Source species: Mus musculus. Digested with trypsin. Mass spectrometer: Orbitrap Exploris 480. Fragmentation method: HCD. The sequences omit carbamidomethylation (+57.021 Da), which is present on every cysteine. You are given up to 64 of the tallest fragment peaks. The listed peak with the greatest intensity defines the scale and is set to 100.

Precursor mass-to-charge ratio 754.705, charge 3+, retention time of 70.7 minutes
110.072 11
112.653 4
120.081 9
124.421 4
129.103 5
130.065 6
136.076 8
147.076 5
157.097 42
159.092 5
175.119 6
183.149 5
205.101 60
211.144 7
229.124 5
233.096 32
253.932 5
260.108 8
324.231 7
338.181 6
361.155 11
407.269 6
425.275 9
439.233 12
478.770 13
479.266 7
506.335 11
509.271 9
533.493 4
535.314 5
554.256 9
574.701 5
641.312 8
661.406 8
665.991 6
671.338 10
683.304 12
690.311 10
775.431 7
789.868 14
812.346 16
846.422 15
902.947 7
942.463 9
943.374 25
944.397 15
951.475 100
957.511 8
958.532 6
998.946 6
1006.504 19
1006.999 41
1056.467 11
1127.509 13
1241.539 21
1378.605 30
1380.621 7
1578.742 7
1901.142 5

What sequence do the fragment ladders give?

Given a precursor m/z of 754.705 and a charge of 3+, the neutral mass equals 2261.093 Da.

y ladder as read from the C-terminus, with water plus a proton (19.018) as the base:
y1 175.119: +156.101 = R
y2 338.181: +163.062 = Y
y3 439.233: +101.052 = T
y4 554.256: +115.023 = D
y5 683.304: +129.048 = E
y6 812.346: +129.042 = E
y7 943.374: +131.028 = M
y8 1056.467: +113.093 = L/I
y9 1127.509: +71.042 = A
y10 1241.539: +114.030 = N
y11 1378.605: +137.066 = H
Subtracting the last y ion from MH+: 883.50 = residues left unassigned

Start at 1.007 (a proton) and follow the b series from the N-terminus:
b2 233.096: +232.089 = perhaps M + T (order unknown)
b3 361.155: +128.059 = Q

Joining the ladders at b 361.155 and y 1378.605: 523.35 = residues left unassigned

The steps fix [gap 232.089]Q[gap 523.35]HNALMEEDTYR, where a mass stands for residues that they leave open. Mass does not tell L from I, so L stands for either.

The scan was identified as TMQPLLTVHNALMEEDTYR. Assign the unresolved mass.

TM weighs 232.088, for the gap of 232.089.
PLLTV weighs 523.337, for the gap of 523.35.
Calculated mass 2261.082 Da; observed 2261.093 Da.

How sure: 99%
What each peak is: 951.475 -> y16++, 205.101 -> a2, 1006.999 -> y17-NH3++, 233.096 -> b2, 1378.605 -> y11, 943.374 -> y7, 1241.539 -> y10, 1006.504 -> y17-H2O++, 812.346 -> y6, 846.422 -> y14++, 789.868 -> y13++, 1127.509 -> y9, 439.233 -> y3, 683.304 -> y5, 1056.467 -> y8, 361.155 -> b3, 110.072 -> imm(H), 942.463 -> y16-H2O++, 554.256 -> y4, 425.275 -> internal PLLT, 136.076 -> imm(Y), 260.108 -> internal MQ, 661.406 -> internal PLLTVH, 324.231 -> internal PLL, 211.144 -> internal PL, 902.947 -> y15++, 1578.742 -> y13, 175.119 -> y1, 338.181 -> y2, 183.149 -> internal PL-CO